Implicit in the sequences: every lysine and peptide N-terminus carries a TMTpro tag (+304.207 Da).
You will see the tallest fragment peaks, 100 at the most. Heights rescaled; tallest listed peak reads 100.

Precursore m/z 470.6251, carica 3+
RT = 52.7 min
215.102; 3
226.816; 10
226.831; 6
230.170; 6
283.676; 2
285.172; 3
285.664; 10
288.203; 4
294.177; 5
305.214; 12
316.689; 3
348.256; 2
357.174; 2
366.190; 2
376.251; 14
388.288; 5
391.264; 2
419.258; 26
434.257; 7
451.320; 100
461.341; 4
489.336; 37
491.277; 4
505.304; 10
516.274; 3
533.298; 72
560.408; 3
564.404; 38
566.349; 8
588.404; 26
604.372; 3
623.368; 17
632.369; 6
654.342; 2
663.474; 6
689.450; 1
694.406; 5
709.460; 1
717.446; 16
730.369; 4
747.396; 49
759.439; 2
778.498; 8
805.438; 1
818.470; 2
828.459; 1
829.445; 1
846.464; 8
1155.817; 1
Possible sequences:
1. NNVDVIK (0.99)
Theoretical neutral mass: 1408.8535 Da | Backbone bonds with an ion: 6 of 6 | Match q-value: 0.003 | Precursor neutral mass: 1408.853 Da | Residues whose order the peaks leave open: none
Peak identities:
215.102 → internal VD
305.214 → whole tag
391.264 → a1
419.258 → b1
451.320 → y1
505.304 → a2
516.274 → b2-NH3
533.298 → b2
564.404 → y2
604.372 → a3
632.369 → b3
663.474 → y3
730.369 → b4-NH3
747.396 → b4
778.498 → y4
818.470 → a5
828.459 → b5-H2O
829.445 → b5-NH3
846.464 → b5

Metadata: The proteins were cleaved with trypsin. Which instrument? Orbitrap Fusion Lumos.